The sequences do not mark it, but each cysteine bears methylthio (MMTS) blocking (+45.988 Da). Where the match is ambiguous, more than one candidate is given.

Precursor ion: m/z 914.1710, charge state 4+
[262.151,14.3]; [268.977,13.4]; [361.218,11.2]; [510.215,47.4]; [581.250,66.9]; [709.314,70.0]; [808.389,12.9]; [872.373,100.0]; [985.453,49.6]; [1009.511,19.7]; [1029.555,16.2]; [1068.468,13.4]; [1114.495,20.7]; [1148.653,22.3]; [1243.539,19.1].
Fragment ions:
ion	m/z
y2	262.151
y3	361.218
y4	510.215
y5	581.250
y6	709.314
y7	872.373
y8	985.453
y9	1114.495
y10	1243.539
Suggested sequence: LKDIM[Oxidation]NDDKTIDYEGVESLSQEELYQACVSR
How sure: good, 90%
Lower-ranked matches: none close
Mods: oxidation on M5
Precursor error: -0.9 ppm
Observed mass: 3652.655 Da
Residues whose order the peaks leave open: L1-Q21, S30-R31

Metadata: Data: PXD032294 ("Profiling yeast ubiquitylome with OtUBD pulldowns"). Organism(s): Saccharomyces cerevisiae. Digested with trypsin. The mass spectrometer was Q Exactive.